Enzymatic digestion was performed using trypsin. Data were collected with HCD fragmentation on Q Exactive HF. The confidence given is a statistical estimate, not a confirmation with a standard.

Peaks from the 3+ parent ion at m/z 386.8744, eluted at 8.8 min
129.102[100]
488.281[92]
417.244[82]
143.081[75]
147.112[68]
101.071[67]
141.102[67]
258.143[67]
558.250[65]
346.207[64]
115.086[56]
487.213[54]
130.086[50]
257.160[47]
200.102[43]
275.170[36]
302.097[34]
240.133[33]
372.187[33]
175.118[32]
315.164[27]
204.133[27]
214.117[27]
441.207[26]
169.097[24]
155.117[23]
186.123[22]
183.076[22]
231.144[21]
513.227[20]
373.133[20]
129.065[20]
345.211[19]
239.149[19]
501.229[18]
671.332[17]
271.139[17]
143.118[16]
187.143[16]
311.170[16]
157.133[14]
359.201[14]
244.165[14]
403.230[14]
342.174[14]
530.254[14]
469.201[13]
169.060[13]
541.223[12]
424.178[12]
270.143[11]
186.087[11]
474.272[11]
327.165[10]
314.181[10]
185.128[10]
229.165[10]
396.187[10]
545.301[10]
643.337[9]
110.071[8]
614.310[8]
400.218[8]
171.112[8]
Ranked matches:
1. [+57.0215]-KADDALAAAQK (prob. 85%)
Mods: carbamidomethylation on the N-terminus; Mass error: -2.3 ppm; Bond coverage: 10 of 10; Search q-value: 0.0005; Precursor neutral mass: 1157.601 Da; Stretches of unproven order: none
Peak identities:
129.10  y1-18
488.28  y5
417.24  y4
143.08  int AA
147.11  y1
101.07  immonium Q
258.14  y2-17
558.25  b5
346.21  y3
115.09  int AA-28
487.21  b4
130.09  y1-17
257.16  b2
200.10  int AQ
275.17  y2
302.10  int ADD
240.13  b2-17
372.19  b3
214.12  int AAA
186.12  b1
373.13  int ADDA
239.15  b2-18
671.33  b6
271.14  int AAQ
157.13  int AL-28
342.17  int AAAQ
530.25  a5
469.20  b4-18
541.22  b5-17
327.17  b6-18(2+)
185.13  int AL
229.17  a2
643.34  a6
400.22  y4-17